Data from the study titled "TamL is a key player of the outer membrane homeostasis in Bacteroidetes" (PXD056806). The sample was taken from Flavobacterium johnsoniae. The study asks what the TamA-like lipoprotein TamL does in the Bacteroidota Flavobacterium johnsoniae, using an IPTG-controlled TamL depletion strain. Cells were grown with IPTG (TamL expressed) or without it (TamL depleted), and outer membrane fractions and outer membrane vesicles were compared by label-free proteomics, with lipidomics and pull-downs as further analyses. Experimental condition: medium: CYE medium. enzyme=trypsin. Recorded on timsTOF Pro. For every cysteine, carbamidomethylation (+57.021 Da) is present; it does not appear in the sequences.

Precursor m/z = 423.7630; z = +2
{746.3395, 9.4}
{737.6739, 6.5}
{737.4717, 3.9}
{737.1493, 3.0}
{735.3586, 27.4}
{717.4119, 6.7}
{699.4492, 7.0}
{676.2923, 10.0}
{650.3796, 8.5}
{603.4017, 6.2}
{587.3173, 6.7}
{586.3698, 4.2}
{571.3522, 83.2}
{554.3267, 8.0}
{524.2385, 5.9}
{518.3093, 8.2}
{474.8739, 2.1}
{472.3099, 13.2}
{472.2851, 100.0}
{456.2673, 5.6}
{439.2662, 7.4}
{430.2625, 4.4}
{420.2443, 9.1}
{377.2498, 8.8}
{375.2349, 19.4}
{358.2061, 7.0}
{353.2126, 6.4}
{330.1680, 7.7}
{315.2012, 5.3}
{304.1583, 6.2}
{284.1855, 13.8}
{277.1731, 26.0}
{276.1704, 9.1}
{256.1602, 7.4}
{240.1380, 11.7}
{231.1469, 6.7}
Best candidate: FKVPSLR 0.98
Formula: C40H67N11O9
Calculated mass: 845.5123 Da
Matched intensity: 54%
Neutral mass: 845.511 Da
Peaks accounted for:
{746.3395, 9.4} [?]
{737.6739, 6.5} [?]
{737.4717, 3.9} [?]
{737.1493, 3.0} [?]
{735.3586, 27.4} [?]
{717.4119, 6.7} [?]
{699.4492, 7.0} [y6]
{676.2923, 10.0} [?]
{650.3796, 8.5} [?]
{603.4017, 6.2} [?]
{587.3173, 6.7} [?]
{586.3698, 4.2} [?]
{571.3522, 83.2} [y5]
{554.3267, 8.0} [y5-NH3]
{524.2385, 5.9} [?]
{518.3093, 8.2} [?]
{474.8739, 2.1} [?]
{472.3099, 13.2} [?]
{472.2851, 100.0} [b4]
{456.2673, 5.6} [?]
{439.2662, 7.4} [?]
{430.2625, 4.4} [?]
{420.2443, 9.1} [?]
{377.2498, 8.8} [?]
{375.2349, 19.4} [b3]
{358.2061, 7.0} [b3-NH3]
{353.2126, 6.4} [?]
{330.1680, 7.7} [?]
{315.2012, 5.3} [?]
{304.1583, 6.2} [?]
{284.1855, 13.8} [?]
{277.1731, 26.0} [y5-H2O 2+]
{276.1704, 9.1} [b2]
{256.1602, 7.4} [?]
{240.1380, 11.7} [?]
{231.1469, 6.7} [?]